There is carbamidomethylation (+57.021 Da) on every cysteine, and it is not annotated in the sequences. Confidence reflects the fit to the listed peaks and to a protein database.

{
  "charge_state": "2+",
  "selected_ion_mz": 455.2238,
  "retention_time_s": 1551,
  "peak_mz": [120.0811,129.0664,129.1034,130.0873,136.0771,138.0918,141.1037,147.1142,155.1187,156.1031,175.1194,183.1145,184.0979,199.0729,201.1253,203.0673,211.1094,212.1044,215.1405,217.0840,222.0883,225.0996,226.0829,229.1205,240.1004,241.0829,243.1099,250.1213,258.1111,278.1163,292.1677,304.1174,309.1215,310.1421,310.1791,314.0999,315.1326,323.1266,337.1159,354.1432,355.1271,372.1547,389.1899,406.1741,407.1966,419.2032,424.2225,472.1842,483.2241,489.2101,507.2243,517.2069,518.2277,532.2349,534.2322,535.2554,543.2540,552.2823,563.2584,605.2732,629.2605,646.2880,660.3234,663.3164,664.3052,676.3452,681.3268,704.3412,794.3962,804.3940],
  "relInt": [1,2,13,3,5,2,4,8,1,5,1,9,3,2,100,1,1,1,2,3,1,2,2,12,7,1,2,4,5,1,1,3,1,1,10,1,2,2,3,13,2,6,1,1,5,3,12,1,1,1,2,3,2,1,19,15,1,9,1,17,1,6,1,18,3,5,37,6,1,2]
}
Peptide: DLEQNYK, probability 99%
Mods: none | Theoretical neutral mass: 908.4240 Da | Matched intensity: 68% | Bonds covered: 5 of 6 | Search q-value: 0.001 | Precursor neutral mass: 908.433 Da
Fragment ions: 129.10 y1-H2O, 130.09 y1-NH3, 136.08 Imm-Y, 147.11 y1, 201.13 a2, 211.11 b2-H2O, 229.12 b2, 240.10 EQ-H2O internal, 243.11 QN internal, 250.12 NY-CO internal, 258.11 EQ internal, 278.12 NY internal, 292.17 y2-H2O, 310.18 y2, 354.14 EQN-H2O internal, 372.15 EQN internal, 406.17 QNY internal, 407.20 y3-NH3, 424.22 y3, 535.26 y4-NH3, 552.28 y4, 663.32 y5-H2O, 664.31 y5-NH3, 681.33 y5

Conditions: Proteins were proteolysed with trypsin. For these measurements the instrument was Orbitrap Fusion Lumos and fragmentation was done by HCD.